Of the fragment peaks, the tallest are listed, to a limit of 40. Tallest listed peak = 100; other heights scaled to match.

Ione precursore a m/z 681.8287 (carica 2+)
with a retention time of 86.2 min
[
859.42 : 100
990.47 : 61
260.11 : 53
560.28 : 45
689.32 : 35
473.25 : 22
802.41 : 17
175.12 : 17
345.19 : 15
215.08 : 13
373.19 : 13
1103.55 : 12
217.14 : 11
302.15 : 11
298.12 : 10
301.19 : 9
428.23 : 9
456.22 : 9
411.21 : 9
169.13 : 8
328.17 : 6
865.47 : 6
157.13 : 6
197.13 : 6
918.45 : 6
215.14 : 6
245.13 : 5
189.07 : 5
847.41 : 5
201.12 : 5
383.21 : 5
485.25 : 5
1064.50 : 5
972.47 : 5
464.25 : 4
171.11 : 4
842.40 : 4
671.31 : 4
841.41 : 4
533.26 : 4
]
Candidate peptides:
* AGMLMGLESPSNR - 0.99
Modified residues: none; Calculated mass: 1361.6432 Da; Backbone bonds with an ion: 8 of 12; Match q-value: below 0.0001; Source protein: Peptidase, M16 family (SPO3070, Q5LNY3); Residues: 340-352; Order not shown by the fragments: A1-M3, P10-N12
Fragment assignments: int GL at 171.11; y1 at 175.12; int GM at 189.07; int ML-CO at 217.14; int ML at 245.13; b3 at 260.11; int GML at 302.15; a4 at 345.19; b4 at 373.19; y4-NH3 at 456.22; y4 at 473.25; y5 at 560.28; y6-H2O at 671.31; y6 at 689.32; y7 at 802.41; y8-H2O at 841.41; y8-NH3 at 842.40; y8 at 859.42; y9 at 990.47; y10 at 1103.55

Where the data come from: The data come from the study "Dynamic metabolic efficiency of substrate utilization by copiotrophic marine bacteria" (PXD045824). Species listed for the study: Alteromonas macleodii and Ruegeria pomeroyi DSS-3. The sample: strain: DSS-3; material: cells; medium: acetate. The peptides result from digestion with trypsin. Note that the instrument was Orbitrap Fusion.